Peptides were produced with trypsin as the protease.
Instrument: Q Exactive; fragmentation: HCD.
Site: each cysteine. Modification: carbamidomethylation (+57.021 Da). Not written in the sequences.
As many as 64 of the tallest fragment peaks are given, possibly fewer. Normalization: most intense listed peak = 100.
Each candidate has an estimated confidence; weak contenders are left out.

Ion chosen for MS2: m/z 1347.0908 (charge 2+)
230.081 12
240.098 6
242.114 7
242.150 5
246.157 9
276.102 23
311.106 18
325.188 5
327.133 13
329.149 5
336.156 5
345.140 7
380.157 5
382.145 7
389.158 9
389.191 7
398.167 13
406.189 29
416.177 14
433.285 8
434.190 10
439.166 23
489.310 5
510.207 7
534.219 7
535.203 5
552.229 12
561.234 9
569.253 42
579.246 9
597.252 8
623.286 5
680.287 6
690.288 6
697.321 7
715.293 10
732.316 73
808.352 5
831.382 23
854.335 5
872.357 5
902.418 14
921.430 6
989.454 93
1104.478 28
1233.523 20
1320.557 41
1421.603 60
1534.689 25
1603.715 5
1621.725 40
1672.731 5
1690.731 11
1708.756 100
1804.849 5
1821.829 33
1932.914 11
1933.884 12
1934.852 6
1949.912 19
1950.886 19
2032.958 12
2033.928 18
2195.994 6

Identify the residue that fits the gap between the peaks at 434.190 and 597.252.
A difference of 163.062 is observed; it matches tyrosine (Y), residue mass 163.063.

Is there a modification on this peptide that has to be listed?
Yep: oxidation on M7.

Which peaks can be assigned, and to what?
[(246.16, "y2"), (406.19, "y3"), (569.25, "y4"), (732.32, "y5"), (831.38, "y6"), (902.42, "y7"), (989.45, "y8"), (1104.48, "y9"), (1233.52, "y10"), (1320.56, "y11"), (1421.60, "y12"), (1534.69, "y13"), (1621.73, "y14"), (1708.76, "y15"), (1821.83, "y16"), (1949.91, "y17"), (434.19, "b5"), (597.25, "b6"), (872.36, "b8"), (389.16, "y3-NH3"), (552.23, "y4-NH3"), (715.29, "y5-NH3"), (1603.72, "y14-H2O"), (1690.73, "y15-H2O"), (2195.99, "y19-CH4SO"), (345.14, "b4-H2O"), (416.18, "b5-H2O"), (579.25, "b6-H2O"), (680.29, "b7-CH4SO"), (808.35, "b8-CH4SO"), (854.34, "b8-H2O"), (921.43, "b9-CH4SO"), (242.15, "int. QL"), (276.10, "int. M(+15.99)Q"), (311.11, "int. YM(+15.99)"), (327.13, "int. YY"), (336.16, "int. TAY"), (382.15, "int. AYM(+15.99)"), (439.17, "int. YM(+15.99)Q"), (510.21, "int. AYM(+15.99)Q")]

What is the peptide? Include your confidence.
1) SSSTAYM(+15.99)QLSSLTSEDSAVYYCAR 99%

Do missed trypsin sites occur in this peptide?
No, none.

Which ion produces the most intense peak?
Identity of m/z 1708.756: y15 - the last 15 residues (SSLTSEDSAVYYCAR), charge 1+.

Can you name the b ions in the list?
b5, b6 and b8.